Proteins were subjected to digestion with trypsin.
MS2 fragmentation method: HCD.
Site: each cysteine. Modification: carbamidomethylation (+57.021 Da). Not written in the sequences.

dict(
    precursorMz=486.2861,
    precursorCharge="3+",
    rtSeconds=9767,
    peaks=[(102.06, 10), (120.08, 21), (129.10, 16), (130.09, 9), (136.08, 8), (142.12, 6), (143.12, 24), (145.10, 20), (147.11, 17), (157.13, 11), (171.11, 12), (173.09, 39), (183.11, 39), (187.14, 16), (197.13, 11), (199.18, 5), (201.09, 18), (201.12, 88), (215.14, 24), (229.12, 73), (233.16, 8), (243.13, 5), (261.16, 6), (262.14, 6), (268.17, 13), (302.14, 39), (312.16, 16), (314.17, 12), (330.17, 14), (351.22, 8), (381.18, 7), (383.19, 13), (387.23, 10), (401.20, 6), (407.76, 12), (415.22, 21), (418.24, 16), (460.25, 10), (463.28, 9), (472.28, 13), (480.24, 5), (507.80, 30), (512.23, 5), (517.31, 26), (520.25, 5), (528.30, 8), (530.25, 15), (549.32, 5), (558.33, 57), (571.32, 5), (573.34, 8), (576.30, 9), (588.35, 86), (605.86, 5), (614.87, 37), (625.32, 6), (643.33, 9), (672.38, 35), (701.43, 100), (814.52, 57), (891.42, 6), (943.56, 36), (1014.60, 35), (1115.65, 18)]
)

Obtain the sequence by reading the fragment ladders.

Precursor (3+) at m/z 486.2861: neutral mass 1455.836 Da.

Here is the y series, read from the C-terminus and starting from water plus a proton (19.018):
y1 147.11: +128.09 = K
y2 262.14: +115.03 = D
y3 418.24: +156.10 = R
y4 517.31: +99.07 = V
y5 588.35: +71.04 = A
y6 701.43: +113.08 = L/I
y7 814.52: +113.09 = L/I
y8 943.56: +129.04 = E
y9 1014.60: +71.04 = A
y10 1115.65: +101.05 = T
From the last y ion to the whole peptide (MH+): 341.19 = a gap, not read here

Reading from the N-terminal end, the b series starts at a proton (1.007):
b2 229.12: +228.11 = possibly D + L/I, or E + V, or M + P (order not shown)
b 643.33: +414.21 = a gap, not read here

From b 229.12, y 1115.65 and the neutral mass: 113.08 = L/I

Putting the steps together: [228.11]LTAELLAVRDK. This is not a full sequence. L = Leu or Ile.

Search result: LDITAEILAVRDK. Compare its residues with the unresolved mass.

LD weighs 228.111, for the gap of 228.11.
The whole peptide comes to 1455.830 Da, against 1455.836 measured.

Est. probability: 0.99
Ions assigned:
147.11	y1
262.14	y2
418.24	y3
517.31	y4
588.35	y5
701.43	y6
351.22	y6²⁺
814.52	y7
407.76	y7²⁺
943.56	y8
472.28	y8²⁺
1014.60	y9
507.80	y9²⁺
1115.65	y10
558.33	y10²⁺
614.87	y11²⁺
672.38	y12²⁺
229.12	b2
643.33	b6
129.10	y1-H2O
130.09	y1-NH3
571.32	y5-NH3
463.28	y8-H2O²⁺
549.32	y10-H2O²⁺
605.86	y11-H2O²⁺
625.32	b6-H2O
201.12	a2
143.12	internal AV-CO
145.10	internal TA-CO
171.11	internal AV
173.09	internal TA
187.14	internal IT-CO
197.13	internal IT-H2O
201.09	internal AE
215.14	internal IT
243.13	internal EI
302.14	internal TAE
312.16	internal DIT-H2O
314.17	internal AEI
330.17	internal DIT
401.20	internal DITA
415.22	internal ITAE
102.06	Imm-E